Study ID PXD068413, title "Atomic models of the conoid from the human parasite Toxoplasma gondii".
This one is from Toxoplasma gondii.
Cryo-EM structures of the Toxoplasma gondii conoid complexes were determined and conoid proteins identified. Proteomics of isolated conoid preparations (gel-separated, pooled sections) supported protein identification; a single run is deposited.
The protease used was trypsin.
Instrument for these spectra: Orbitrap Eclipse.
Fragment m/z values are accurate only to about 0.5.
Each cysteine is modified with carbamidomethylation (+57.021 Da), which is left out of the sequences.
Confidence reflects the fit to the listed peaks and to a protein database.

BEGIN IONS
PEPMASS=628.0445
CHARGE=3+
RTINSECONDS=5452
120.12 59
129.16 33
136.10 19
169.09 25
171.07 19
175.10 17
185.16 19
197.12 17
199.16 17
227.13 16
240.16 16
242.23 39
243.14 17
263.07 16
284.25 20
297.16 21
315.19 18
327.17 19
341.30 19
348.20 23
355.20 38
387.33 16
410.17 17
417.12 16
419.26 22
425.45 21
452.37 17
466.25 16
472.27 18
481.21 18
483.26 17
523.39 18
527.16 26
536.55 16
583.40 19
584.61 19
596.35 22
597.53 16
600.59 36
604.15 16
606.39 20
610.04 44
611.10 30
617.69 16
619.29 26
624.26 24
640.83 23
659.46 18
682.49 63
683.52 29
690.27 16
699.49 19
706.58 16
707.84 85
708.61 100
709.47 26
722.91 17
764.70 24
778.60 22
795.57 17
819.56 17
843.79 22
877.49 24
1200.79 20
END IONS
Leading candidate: LGLALPAADQILFLGNKK
ID confidence: 90%
Next best: none found
Chemical formula: C88H148N22O23; Theoretical neutral mass: 1881.1088 Da; Explained intensity: 25%; Bonds covered: 8 of 17; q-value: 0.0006; Protein match: ABC transporter transmembrane region domain-containing protein (TGME49_320460, S8FD11); Taxon: Toxoplasma gondii; Precursor neutral mass: 1881.112 Da; Order not shown by the fragments: L1-G2, A8-I11, F13-K18
Labelled peaks: F immonium (120.12) | y1-H2O+ (129.16) | b2+ (171.07) | b3+ (284.25) | b4+ (355.20) | b11-H2O++ (523.39) | y11++ (624.26) | y12++ (659.46) | y6+ (706.58) | y13++ (707.84) | y14++ (764.70) | b16-H2O++ (795.57) | y7+ (819.56)